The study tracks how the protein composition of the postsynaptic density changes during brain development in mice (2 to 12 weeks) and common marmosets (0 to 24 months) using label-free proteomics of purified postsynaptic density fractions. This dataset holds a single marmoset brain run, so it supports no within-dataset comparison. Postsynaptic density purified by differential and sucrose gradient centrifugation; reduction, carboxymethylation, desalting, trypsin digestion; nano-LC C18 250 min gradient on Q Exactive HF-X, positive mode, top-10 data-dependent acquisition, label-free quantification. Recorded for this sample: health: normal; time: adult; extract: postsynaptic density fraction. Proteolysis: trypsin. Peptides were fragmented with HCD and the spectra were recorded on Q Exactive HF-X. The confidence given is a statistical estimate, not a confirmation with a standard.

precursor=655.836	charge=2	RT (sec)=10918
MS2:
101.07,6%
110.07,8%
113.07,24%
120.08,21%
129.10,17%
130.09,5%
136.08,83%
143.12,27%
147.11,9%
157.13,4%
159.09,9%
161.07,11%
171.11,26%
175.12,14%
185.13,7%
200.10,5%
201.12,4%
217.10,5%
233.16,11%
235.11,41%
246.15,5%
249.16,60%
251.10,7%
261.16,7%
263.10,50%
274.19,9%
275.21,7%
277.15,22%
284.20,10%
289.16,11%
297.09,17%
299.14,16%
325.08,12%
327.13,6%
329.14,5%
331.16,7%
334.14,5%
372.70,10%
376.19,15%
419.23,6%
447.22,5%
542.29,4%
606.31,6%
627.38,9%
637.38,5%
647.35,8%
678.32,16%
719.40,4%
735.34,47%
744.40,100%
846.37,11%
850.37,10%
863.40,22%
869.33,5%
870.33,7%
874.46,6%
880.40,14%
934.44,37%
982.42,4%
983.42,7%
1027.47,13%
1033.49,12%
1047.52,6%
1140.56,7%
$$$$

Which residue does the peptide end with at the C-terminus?
K = lysine.

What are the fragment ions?
120.08 = F immonium; 129.10 = y1-H2O; 130.09 = y1-NH3; 143.12 = a2; 147.11 = y1; 171.11 = b2; 275.21 = y2; 284.20 = b3; 606.31 = y5; 880.40 = y7; 1027.47 = y8; 1140.56 = y9

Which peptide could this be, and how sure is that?
AVLFC[Carboxymethyl]LSEDKK
How sure: high

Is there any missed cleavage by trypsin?
It contains 1, located after K10.

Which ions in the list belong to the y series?
y1, y2, y5, y7, y8 and y9.

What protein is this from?
Cofilin-1 (Cfl1, P18760, Mus musculus), residues 35 to 45 (shared; other genes: 3).